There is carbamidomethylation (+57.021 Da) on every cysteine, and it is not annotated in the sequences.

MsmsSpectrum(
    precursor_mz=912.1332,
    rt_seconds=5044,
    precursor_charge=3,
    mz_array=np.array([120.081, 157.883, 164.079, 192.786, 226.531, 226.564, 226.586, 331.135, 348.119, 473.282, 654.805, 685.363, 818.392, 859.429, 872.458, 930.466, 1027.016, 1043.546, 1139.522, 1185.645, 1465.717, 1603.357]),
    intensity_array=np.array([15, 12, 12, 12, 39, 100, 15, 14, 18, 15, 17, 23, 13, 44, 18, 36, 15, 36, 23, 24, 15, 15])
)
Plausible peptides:
* EYYKNPACIPALASIIASSPDQAVR (90%)
PTMs: only the fixed ones
Molecular formula: C121H192N32O38S
Theoretical neutral mass: 2733.3796 Da
Precursor error: -0.7 ppm
Bond coverage: 6 of 24
Source protein: Importin N-terminal domain-containing protein (FOMPIDRAFT_154393, S8FSV2)
Residues the ladder does not order: E1-I9, P10-I15, P20-D21, Q22-R25
Marked peaks: 473.282 is y4; 685.363 is y6; 859.429 is y8; 930.466 is y9; 1043.546 is y10; 1139.522 is b9

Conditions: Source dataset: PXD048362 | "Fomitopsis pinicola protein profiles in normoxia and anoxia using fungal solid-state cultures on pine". The sample was sourced from Fomitopsis pinicola. Cleaved with trypsin. MS/MS acquired on Orbitrap Exploris 480.